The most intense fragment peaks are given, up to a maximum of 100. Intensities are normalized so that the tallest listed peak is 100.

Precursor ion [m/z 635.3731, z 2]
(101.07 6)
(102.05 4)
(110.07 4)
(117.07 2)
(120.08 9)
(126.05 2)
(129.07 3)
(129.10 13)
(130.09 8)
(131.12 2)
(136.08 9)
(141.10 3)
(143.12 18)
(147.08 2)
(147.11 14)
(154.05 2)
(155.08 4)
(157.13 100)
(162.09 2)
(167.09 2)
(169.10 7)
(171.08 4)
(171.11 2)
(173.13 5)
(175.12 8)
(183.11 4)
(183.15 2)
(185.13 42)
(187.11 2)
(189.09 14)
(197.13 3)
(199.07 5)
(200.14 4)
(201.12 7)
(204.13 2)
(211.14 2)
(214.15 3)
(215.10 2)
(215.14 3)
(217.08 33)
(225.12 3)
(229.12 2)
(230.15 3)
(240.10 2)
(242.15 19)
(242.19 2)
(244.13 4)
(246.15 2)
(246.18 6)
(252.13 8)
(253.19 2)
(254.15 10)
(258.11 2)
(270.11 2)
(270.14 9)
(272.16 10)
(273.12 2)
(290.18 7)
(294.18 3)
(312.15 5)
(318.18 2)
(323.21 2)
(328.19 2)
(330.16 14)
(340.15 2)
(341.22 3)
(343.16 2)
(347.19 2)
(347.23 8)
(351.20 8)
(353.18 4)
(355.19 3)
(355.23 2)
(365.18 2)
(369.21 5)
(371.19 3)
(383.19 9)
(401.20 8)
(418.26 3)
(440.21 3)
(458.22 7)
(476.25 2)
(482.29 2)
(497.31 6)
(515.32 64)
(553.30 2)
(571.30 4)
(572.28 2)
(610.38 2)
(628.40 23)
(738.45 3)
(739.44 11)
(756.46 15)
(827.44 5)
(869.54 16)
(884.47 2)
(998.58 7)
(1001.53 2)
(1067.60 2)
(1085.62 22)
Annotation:
mz,ion
147.11,y1
246.18,y2
347.23,y3
418.26,y4
515.32,y5
628.40,y6
756.46,y7
869.54,y8
998.58,y9
1085.62,y10
185.13,b2
272.16,b3
401.20,b4
129.10,y1-H2O
130.09,y1-NH3
497.31,y5-H2O
738.45,y7-H2O
739.44,y7-NH3
1067.60,y10-H2O
254.15,b3-H2O
383.19,b4-H2O
157.13,a2
141.10,int. PA-CO
169.10,int. PA
173.13,int. IS-CO
183.11,int. IS-H2O
183.15,int. LP-CO
189.09,int. SE-CO
199.07,int. SE-H2O
201.12,int. IS
211.14,int. LP
214.15,int. LQ-CO
217.08,int. SE
242.15,int. LQ
252.13,int. PAT-H2O
270.14,int. PAT
312.15,int. ISE-H2O
330.16,int. ISE
353.18,int. ELQ-H2O
355.23,int. LQL
369.21,int. PATV
371.19,int. ELQ
458.22,int. SELQ
101.07,imm(Q)
102.05,imm(E)
Peptide call: AISELQLPATVK (0.99)
Modifications: none
Calculated monoisotopic mass: 1268.7340 Da
Mass error: -1.9 ppm
Bonds covered: 10 of 11
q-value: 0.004
Termini: one end was not made by the enzyme
Order not shown by the fragments: A1-I2

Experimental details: Cleavage enzyme: trypsin. Instrument: Q Exactive HF; fragmentation: HCD.